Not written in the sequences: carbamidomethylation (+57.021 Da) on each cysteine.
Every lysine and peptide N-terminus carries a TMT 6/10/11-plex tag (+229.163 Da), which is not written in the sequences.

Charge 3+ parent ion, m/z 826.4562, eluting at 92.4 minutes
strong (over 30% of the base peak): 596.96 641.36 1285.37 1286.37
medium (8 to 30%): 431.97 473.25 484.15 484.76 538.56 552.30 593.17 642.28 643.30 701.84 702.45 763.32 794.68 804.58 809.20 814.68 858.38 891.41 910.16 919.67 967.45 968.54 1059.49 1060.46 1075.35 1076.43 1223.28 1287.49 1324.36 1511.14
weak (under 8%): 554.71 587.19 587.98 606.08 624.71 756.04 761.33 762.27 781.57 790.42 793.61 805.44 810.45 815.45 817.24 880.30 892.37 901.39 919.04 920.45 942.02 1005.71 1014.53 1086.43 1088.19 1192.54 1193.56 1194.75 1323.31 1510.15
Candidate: YGAQNPSGAPLPQPTQPAPK (90%)
PTMs: only the fixed ones | Calculated mass: 2476.3480 Da | Mass error: -0.5 ppm | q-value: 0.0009 | Species: Mus musculus | Precursor neutral mass: 2476.347 Da | Residues the ladder does not order: Y1-G2, A3-N5, S7-A9, P10-L11, P12-Q13, T15-Q16, P17-A18, P19-K20
Interpreted peaks:
473.25: y2
484.15: y7++
596.96: y9++
641.36: y4
642.28: y4 isotope
643.30: b11++
701.84: y11++
756.04: b13++
763.32: b5
804.58: b14++
809.20: y14++
858.38: y15++
910.16: b16-H2O++
919.04: b16++
967.45: y7
1014.53: y18++
1075.35: b9
1076.43: b9 isotope
1192.54: y9
1193.56: y9 isotope
1285.37: b11

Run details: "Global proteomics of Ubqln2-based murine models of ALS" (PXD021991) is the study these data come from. Species in the dataset: Homo sapiens and Mus musculus. Digested with trypsin. The experiment used CID for fragmentation. Fragments were measured at unit resolution, so match them within 0.5 m/z.